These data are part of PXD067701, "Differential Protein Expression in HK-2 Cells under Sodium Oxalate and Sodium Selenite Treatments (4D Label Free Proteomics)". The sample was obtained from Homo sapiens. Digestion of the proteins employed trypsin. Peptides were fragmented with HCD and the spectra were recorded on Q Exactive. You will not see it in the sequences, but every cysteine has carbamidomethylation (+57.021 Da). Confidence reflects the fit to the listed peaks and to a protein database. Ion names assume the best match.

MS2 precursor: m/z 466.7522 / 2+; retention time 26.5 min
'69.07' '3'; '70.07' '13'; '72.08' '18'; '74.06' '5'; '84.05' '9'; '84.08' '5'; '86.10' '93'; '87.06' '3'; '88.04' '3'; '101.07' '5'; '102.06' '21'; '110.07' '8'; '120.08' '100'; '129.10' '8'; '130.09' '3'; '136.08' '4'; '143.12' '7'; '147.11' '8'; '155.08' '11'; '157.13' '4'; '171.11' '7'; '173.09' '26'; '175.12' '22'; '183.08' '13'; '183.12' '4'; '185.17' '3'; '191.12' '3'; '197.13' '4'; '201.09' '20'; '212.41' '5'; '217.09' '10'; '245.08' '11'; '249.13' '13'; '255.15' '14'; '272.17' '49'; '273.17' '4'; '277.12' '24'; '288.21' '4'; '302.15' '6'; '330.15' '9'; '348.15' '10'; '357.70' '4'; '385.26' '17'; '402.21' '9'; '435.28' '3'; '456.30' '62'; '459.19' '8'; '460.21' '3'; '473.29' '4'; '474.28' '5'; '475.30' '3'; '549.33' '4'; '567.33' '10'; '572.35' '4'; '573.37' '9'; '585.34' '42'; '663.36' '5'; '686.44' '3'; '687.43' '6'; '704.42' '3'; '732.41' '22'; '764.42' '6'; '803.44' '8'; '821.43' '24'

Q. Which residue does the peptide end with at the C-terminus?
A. R, arginine.

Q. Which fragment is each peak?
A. y1+ at 175.12 | y2+ at 272.17 | y3+ at 385.26 | y4+ at 456.30 | y5+ at 585.34 | y6+ at 732.41 | y7+ at 803.44 | b2+ at 201.09 | b3+ at 348.15 | y2-NH3+ at 255.15 | y5-H2O+ at 567.33 | y6-H2O++ at 357.70 | b2-H2O+ at 183.08 | b3-H2O+ at 330.15 | b4-H2O+ at 459.19 | a1+ at 102.06 | a2+ at 173.09 | FE-CO internal at 249.13 | FE internal at 277.12 | Imm-P at 70.07 | Imm-E-H2O at 84.05 | Imm-L/I at 86.10 | Imm-F at 120.08

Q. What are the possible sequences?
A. EAFEAIPR
Est. probability: 99%

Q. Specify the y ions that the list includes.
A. y1, y2, y3, y4, y5, y6 and y7.

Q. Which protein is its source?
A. T-complex protein 1 subunit theta (CCT8, P50990), residues 443 to 450.